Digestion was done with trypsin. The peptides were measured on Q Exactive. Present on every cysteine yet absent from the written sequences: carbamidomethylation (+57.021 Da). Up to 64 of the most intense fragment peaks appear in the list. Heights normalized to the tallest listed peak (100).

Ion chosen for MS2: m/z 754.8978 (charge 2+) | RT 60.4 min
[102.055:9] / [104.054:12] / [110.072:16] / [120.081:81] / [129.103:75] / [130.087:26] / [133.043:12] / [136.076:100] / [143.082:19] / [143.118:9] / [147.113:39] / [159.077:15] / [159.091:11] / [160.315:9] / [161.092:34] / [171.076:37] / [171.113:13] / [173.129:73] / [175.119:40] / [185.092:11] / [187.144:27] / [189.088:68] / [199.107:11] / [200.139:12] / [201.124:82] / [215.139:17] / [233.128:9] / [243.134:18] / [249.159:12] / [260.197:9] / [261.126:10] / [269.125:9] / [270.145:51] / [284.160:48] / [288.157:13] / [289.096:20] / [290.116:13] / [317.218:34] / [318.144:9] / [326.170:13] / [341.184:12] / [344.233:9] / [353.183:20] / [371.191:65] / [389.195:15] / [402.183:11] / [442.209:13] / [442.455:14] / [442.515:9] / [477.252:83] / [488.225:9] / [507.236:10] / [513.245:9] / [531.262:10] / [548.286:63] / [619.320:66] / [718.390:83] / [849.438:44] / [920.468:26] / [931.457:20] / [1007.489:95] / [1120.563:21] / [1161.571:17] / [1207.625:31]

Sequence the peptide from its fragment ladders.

Charge 2+ and m/z 754.8978 put the neutral mass of the precursor at 1507.781 Da.

From a start of water plus a proton (19.018), the y ions read from the C-terminal end:
y1 147.113: +128.095 = K
y2 260.197: +113.084 = L/I
y3 317.218: +57.021 = G
y4 477.252: +160.034 = C(+57.02)
y5 548.286: +71.034 = A
y6 619.320: +71.034 = A
y7 718.390: +99.070 = V
y8 849.438: +131.048 = M
y9 920.468: +71.030 = A
y10 1007.489: +87.021 = S
y12 1207.625: +200.136 = a gap, perhaps L/I + S, or T + V
From: last y ion; to: whole peptide (MH+); difference: 301.16 = a gap of unknown composition

Sequence with mass gaps: <gap 301.16><gap 200.136>SAMVAACGLK. Read L as L or I.

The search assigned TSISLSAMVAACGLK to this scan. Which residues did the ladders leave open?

301.16 = TSI (calculated 301.164)
200.136 = SL (calculated 200.116)
Calculated mass 1507.774 Da; observed 1507.781 Da.

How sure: 0.99
Fragment ions:
y10	1007.489
y4	477.252
y7	718.390
internal SI	201.124
y1-H2O	129.103
internal SI-CO	173.129
b2	189.088
y6	619.320
b4-H2O	371.191
y5	548.286
internal SIS-H2O	270.145
b3-H2O	284.160
y8	849.438
y1	147.113
b2-H2O	171.076
a2	161.092
y3	317.218
y12	1207.625
y9	920.468
y1-NH3	130.087
internal ACG	289.096
internal AA	143.082
internal SA	159.077
internal SIS	288.157
internal VA	171.113
internal SAM	290.116
imm. C(cam)	133.043
imm. M	104.054
internal VAAC	402.183
y5-NH3	531.262
y2	260.197
internal VA-CO	143.118